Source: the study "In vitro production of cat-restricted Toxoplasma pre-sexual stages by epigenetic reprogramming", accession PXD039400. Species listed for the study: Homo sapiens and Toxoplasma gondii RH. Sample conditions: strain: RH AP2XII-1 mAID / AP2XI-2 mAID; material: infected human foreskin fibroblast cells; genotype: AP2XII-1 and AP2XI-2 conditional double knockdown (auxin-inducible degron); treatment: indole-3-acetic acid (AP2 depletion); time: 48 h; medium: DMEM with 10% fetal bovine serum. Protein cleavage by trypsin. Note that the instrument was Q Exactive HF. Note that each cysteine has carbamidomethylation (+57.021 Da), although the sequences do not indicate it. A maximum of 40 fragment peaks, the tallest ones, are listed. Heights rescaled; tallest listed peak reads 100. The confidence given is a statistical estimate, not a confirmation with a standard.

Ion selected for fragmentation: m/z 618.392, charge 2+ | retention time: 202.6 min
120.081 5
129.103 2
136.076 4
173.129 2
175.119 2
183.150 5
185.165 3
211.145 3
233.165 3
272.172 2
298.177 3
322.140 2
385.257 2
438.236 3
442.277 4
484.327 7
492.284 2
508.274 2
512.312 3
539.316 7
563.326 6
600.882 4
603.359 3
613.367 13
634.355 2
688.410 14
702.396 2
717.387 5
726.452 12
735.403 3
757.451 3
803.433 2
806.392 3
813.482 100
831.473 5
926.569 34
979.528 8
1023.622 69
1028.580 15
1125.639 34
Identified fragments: 813.48 is y7; 1023.62 is y9; 926.57 is y8; 613.37 is y5; 726.45 is y6; 484.33 is y4; 183.15 is internal IP-CO; 185.17 is a2; 512.31 is y9++; 211.15 is internal IP; 298.18 is internal PLS; 272.17 is y2; 385.26 is y3; 175.12 is y1
Ranked matches: {"VIPLSLEVLPR": "99%"}
Modifications: none
Calculated monoisotopic mass: 1234.7649 Da
Matched intensity: 64%
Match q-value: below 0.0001
From protein: Exportin-1/Importin-beta-like domain-containing protein (BN1205_046390, V4ZCC7)
Taxon: Toxoplasma gondii
Another precursor seems to contribute: IFSAYFPPKDPVTMLK (3+), giving 492.28 is y4; 688.41 is y6; 803.43 is y7; 1028.58 is y9; 1125.64 is y10